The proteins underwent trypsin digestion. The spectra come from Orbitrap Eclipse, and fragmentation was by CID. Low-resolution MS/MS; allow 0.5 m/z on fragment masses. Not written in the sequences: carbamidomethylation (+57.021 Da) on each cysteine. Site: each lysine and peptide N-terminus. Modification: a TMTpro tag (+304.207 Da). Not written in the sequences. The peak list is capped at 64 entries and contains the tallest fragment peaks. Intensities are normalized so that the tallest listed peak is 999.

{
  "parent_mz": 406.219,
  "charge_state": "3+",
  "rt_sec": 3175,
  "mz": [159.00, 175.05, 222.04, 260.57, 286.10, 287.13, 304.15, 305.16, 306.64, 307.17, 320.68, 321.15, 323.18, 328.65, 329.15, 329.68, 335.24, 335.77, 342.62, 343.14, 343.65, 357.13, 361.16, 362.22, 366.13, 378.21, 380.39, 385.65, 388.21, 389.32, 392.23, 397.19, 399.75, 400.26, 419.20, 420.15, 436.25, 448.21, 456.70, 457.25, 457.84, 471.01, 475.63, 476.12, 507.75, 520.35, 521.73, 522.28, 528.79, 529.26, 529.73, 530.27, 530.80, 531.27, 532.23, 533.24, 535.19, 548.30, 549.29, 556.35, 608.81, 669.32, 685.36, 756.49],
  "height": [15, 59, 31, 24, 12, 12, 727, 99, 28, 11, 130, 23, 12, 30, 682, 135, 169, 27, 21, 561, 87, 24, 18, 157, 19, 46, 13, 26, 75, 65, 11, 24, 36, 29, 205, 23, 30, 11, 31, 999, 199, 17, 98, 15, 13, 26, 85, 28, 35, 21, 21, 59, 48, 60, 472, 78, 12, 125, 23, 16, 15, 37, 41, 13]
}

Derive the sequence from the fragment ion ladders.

Precursor (3+) at m/z 406.219: neutral mass 1215.635 Da.

Reading the y ions from the C-terminus, with water plus a proton (19.018) as the start:
y1 175.05: +156.03 = R
y2 304.15: +129.10 = E
y3 419.20: +115.05 = D
y4 532.23: +113.03 = L/I
y5 669.32: +137.09 = H
How far from the last y ion to MH+? 547.32 = a mass that would fit D + Q, or E + N, or G + W, or R + S, after taking off the terminal +304.21

Reading from the N-terminal end, the b series starts at a proton (1.007):
b1 362.22: +361.21 = G with the terminal +304.21
b2 548.30: +186.08 = W
b3 685.36: +137.06 = H

The peptide assignment is GWHLDER, for which the calculated mass is 1215.632 Da. Note that the steps do not separate L from I.

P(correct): 0.99
Peak assignments: 175.05 is y1; 304.15 is y2; 335.24 is y5²⁺; 343.14 is b3²⁺; 362.22 is b1; 399.75 is b4²⁺; 419.20 is y3; 420.15 is y3 isotope; 457.25 is b5²⁺; 520.35 is a2; 521.73 is b6²⁺; 530.27 is b2-H2O; 532.23 is y4; 533.24 is y4 isotope; 548.30 is b2; 549.29 is b2 isotope; 669.32 is y5; 685.36 is b3